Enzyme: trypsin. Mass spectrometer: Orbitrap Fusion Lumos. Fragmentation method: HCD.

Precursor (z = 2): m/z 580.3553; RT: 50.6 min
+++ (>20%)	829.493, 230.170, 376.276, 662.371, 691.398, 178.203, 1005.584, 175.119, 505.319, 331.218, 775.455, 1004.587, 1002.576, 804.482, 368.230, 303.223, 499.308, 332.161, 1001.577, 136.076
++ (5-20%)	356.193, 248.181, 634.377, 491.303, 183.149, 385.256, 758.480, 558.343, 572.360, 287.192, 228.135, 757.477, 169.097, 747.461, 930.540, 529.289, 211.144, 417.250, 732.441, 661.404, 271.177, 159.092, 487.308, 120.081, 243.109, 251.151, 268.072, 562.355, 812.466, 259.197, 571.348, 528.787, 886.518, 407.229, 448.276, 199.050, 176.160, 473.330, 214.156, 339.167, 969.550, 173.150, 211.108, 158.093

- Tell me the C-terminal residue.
  That is arginine (R).

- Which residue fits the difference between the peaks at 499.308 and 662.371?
  Observed 163.063, residue mass 163.063, matched to tyrosine (Y).

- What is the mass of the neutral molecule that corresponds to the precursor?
  The expression (m/z − 1.00728) × 2 evaluates to 1158.696 Da.

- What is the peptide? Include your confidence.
  [TMT6plex]-TPAYIPIR
Estimated probability: 0.99

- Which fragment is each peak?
  136.08,imm Y
158.09,y1-NH3
175.12,y1
230.17,cleaved tag
271.18,y2-NH3
303.22,a1
331.22,b1
332.16,internal PAY
368.23,y3-NH3
385.26,y3
499.31,b3
571.35,precursor-H2O 2+
634.38,a4
661.40,y5
662.37,b4
732.44,y6
747.46,a5
775.46,b5
812.47,y7-NH3
829.49,y7

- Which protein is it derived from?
  Procollagen galactosyltransferase 1 (Colgalt1, Q8K297), residues 209 to 216.